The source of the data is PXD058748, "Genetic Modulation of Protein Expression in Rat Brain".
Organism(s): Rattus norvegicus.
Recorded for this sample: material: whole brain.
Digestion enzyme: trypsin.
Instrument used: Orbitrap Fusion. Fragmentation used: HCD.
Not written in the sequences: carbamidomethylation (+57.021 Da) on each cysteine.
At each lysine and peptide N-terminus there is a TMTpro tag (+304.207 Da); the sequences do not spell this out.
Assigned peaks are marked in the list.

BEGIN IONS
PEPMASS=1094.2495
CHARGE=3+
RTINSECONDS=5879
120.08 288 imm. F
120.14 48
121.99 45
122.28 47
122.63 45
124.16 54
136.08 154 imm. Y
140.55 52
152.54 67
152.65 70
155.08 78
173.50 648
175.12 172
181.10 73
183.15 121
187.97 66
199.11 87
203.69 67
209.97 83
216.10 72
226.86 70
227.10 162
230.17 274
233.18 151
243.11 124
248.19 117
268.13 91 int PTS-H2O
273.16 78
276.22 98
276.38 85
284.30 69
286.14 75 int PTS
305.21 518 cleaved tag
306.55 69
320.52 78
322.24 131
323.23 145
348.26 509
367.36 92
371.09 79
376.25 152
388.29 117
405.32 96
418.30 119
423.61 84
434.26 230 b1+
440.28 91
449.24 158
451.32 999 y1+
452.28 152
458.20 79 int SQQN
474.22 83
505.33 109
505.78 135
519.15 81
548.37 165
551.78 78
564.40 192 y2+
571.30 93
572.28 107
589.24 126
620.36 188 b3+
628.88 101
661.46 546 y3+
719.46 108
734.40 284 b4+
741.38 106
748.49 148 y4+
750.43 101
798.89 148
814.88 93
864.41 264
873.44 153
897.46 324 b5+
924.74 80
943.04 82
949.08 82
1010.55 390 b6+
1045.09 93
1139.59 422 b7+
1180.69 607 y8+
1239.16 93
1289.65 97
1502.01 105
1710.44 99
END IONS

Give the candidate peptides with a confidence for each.
1. ESVNYLESQQNMFLIPTSFSPLK [0.99]

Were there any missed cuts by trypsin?
The peptide contains none.

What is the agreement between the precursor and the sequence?
Compared with the calculated m/z (1094.2522), the error amounts to -2.4 ppm.

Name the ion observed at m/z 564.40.
The ion observed at m/z 564.40 is y2+. It represents the last 2 residues (LK), charge 1+.